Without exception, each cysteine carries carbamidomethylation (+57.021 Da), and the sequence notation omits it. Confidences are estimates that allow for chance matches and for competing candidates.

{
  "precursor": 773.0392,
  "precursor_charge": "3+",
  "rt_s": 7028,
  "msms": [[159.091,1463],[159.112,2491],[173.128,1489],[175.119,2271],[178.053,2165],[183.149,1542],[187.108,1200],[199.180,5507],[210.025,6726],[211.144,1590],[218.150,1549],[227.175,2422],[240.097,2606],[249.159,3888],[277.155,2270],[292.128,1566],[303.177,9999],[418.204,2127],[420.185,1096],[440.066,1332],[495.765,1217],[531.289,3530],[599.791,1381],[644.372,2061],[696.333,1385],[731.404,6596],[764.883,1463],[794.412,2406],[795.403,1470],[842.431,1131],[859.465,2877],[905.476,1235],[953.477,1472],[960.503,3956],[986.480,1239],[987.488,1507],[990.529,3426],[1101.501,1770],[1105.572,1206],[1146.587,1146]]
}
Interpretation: IYYQQFEEQQTQSLIDQR, 99%
PTMs: none
Molecular formula: C102H153N27O35
Precursor mass error: -2.8 ppm
Explained intensity: 54%
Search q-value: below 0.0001
Order not shown by the fragments: I1-Y2, Y3-Q5, F6-Q10
Ion assignments:
* 175.119 = y1
* 199.180 = int(LI-CO)
* 227.175 = int(LI)
* 249.159 = a2
* 277.155 = b2
* 292.128 = int(YQ)
* 303.177 = y2
* 418.204 = y3
* 420.185 = int(YQQ)
* 531.289 = y4
* 644.372 = y5
* 696.333 = b5
* 731.404 = y6
* 842.431 = y7-NH3
* 859.465 = y7
* 960.503 = y8

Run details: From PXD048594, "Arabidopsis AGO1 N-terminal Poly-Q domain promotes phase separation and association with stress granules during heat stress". Species: Arabidopsis thaliana. Experimental condition: material: seedlings, GFP immunoprecipitate. Digestion protease: trypsin. Analysis was carried out on Q Exactive Plus.